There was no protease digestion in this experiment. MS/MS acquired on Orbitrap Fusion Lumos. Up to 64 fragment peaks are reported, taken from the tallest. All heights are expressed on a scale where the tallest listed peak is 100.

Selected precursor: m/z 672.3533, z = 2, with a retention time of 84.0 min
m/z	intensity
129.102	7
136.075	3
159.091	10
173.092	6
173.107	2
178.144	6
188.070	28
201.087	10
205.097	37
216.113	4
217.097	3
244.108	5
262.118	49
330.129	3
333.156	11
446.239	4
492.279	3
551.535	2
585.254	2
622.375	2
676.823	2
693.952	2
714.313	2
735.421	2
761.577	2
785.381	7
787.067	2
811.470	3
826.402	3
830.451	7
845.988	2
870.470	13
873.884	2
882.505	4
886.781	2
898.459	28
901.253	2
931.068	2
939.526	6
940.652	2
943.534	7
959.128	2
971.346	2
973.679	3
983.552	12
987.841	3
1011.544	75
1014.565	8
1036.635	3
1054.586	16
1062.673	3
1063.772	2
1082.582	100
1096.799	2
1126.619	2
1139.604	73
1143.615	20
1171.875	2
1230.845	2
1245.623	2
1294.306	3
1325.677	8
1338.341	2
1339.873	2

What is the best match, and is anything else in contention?
- AEEALRDLLAGW | 99%

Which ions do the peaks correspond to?
159.091 is imm(W); 173.092 is a2; 201.087 is b2; 205.097 is y1; 244.108 is y2-H2O; 262.118 is y2; 330.129 is b3; 333.156 is y3; 446.239 is y4; 785.381 is b7; 830.451 is y7; 870.470 is a8; 898.459 is b8; 943.534 is y8; 983.552 is a9; 1011.544 is b9; 1014.565 is y9; 1054.586 is a10; 1082.582 is b10; 1139.604 is b11; 1143.615 is y10

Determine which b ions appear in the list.
b2, b3, b7, b8, b9, b10 and b11.